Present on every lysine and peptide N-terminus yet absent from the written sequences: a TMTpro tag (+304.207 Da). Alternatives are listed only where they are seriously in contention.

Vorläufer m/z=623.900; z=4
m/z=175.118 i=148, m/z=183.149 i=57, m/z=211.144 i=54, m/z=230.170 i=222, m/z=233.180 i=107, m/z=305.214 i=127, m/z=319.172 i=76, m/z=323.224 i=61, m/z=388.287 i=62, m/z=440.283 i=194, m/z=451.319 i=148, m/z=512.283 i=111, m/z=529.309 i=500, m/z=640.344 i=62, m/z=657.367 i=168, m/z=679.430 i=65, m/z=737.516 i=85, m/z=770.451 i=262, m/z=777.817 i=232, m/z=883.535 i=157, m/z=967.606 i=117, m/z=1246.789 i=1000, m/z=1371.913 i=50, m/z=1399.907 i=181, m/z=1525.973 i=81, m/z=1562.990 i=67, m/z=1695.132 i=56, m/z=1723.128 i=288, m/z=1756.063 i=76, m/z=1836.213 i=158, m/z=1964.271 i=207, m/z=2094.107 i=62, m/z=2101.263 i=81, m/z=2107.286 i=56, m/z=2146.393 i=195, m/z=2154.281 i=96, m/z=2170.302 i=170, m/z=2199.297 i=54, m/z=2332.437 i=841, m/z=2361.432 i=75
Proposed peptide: KTEKPLILQPLGSR
Confidence in the match: confident, 99%
Monoisotopic mass: 2491.5672 Da; Source protein: CD2-associated protein (Cd2ap, Q9JLQ0); Location: 240-253; Species: Mus musculus; Stretches of unproven order: T2-E3, P5-L6, P10-L11, G12-S13
What each peak is:
m/z=175.118 i=148 label=y1, m/z=183.149 i=57 label=n/a, m/z=211.144 i=54 label=n/a, m/z=230.170 i=222 label=n/a, m/z=233.180 i=107 label=n/a, m/z=305.214 i=127 label=intact tag, m/z=319.172 i=76 label=y3, m/z=323.224 i=61 label=n/a, m/z=388.287 i=62 label=n/a, m/z=440.283 i=194 label=n/a, m/z=451.319 i=148 label=n/a, m/z=512.283 i=111 label=y5-NH3, m/z=529.309 i=500 label=y5, m/z=640.344 i=62 label=y6-NH3, m/z=657.367 i=168 label=y6, m/z=679.430 i=65 label=n/a, m/z=737.516 i=85 label=b1, m/z=770.451 i=262 label=y7, m/z=777.817 i=232 label=n/a, m/z=883.535 i=157 label=y8, m/z=967.606 i=117 label=b3, m/z=1246.789 i=1000 label=precursor++, m/z=1371.913 i=50 label=a4, m/z=1399.907 i=181 label=b4, m/z=1525.973 i=81 label=y11, m/z=1562.990 i=67 label=n/a, m/z=1695.132 i=56 label=a7, m/z=1723.128 i=288 label=b7, m/z=1756.063 i=76 label=y13, m/z=1836.213 i=158 label=b8, m/z=1964.271 i=207 label=b9, m/z=2094.107 i=62 label=n/a, m/z=2101.263 i=81 label=n/a, m/z=2107.286 i=56 label=n/a, m/z=2146.393 i=195 label=n/a, m/z=2154.281 i=96 label=n/a, m/z=2170.302 i=170 label=n/a, m/z=2199.297 i=54 label=n/a, m/z=2332.437 i=841 label=n/a, m/z=2361.432 i=75 label=n/a

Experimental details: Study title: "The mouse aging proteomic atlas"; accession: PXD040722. Species of origin: Mus musculus. Sample conditions: strain: C57BL/6J; genotype: wild type; mixed in run: ages 6, 15, 24 and 30 months. Cleavage enzyme: trypsin. Analysis was carried out on Orbitrap Fusion Lumos.